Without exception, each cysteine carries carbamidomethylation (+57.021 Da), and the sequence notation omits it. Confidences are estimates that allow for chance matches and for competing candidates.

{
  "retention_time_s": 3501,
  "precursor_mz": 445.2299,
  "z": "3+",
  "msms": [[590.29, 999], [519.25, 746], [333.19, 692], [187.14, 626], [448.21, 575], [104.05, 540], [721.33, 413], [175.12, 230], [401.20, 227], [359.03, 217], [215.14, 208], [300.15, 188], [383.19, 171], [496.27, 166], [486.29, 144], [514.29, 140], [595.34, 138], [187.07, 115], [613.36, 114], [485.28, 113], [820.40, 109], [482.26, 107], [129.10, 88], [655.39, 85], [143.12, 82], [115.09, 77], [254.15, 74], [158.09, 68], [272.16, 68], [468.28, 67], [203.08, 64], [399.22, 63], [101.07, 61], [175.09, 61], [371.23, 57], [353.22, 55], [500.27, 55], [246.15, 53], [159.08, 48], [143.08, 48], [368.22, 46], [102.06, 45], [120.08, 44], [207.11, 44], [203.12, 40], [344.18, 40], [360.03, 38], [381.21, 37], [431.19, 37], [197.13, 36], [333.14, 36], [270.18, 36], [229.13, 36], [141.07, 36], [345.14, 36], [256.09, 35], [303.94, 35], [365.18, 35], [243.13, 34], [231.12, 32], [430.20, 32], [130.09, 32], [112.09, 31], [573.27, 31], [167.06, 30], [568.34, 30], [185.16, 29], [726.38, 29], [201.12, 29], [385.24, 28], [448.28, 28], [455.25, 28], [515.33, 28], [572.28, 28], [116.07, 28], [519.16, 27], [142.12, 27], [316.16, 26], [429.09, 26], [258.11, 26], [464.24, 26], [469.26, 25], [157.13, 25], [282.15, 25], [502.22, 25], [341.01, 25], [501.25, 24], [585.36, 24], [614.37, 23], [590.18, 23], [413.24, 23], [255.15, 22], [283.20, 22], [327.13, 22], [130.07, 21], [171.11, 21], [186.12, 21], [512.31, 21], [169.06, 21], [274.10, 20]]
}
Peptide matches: {"TIEGIVMAADSAR": "firm"}
Molecular formula: C55H96N16O20S
Monoisotopic mass: 1332.6708 Da
Error: -2.2 ppm
Explained intensity: 80%
Backbone bonds with an ion: 11 of 12
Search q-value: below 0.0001
Protein: Sarcalumenin (Srl, Q7TQ48)
Protein's organism: Mus musculus
Measured neutral mass: 1332.668 Da
Stretches of unproven order: T1-I2
Peak assignments: y1 (175.12), y2 (246.15), y3 (333.19), y4 (448.21), y5 (519.25), y6 (590.29), y7 (721.33), y8 (820.40), b2 (215.14), b3 (344.18), b4 (401.20), b5 (514.29), b6 (613.36), y1-NH3 (158.09), y2-NH3 (229.13), y3-NH3 (316.16), y4-H2O (430.20), y4-NH3 (431.19), y5-H2O (501.25), y5-NH3 (502.22), y6-H2O (572.28), y6-NH3 (573.27), b2-H2O (197.13), b4-H2O (383.19), b5-H2O (496.27), b6-H2O (595.34), b7-H2O (726.38), a2 (187.14), a5 (486.29), a6 (585.36), int(AA-CO) (115.09), int(SA-H2O) (141.07), int(AA) (143.08), int(GI-CO) (143.12), int(SA) (159.08), int(EG-H2O) (169.06), int(GI) (171.11), int(MA-CO) (175.09), int(EG) (187.07), int(MA) (203.08), int(VM-CO) (203.12), int(VM) (231.12), int(IE) (243.13), int(ADS-H2O) (256.09), int(AAD) (258.11), int(GIV) (270.18), int(ADS) (274.10), int(IEG-H2O) (282.15), int(IEG) (300.15), int(AADS) (345.14), int(EGIV) (399.22), int(IEGI) (413.24), imm(E) (102.06), imm(M) (104.05), imm(R-NH3) (112.09)

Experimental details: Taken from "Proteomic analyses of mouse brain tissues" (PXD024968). The sample material stems from Mus musculus. The study examines brain proteome changes in a creatine transporter (Slc6a8) knockout mouse model of creatine transporter deficiency and the effect of intranasal dodecyl creatine ester treatment. Label-free proteomics was done on cortex, hippocampus, cerebellum, brain stem and muscle from wild-type, vehicle-treated knockout and treated knockout mice (8 per group). This run set holds vehicle-treated knockout and wild-type mice. Digestion was done with trypsin. Mass spectrometer Q Exactive HF, fragmentation HCD.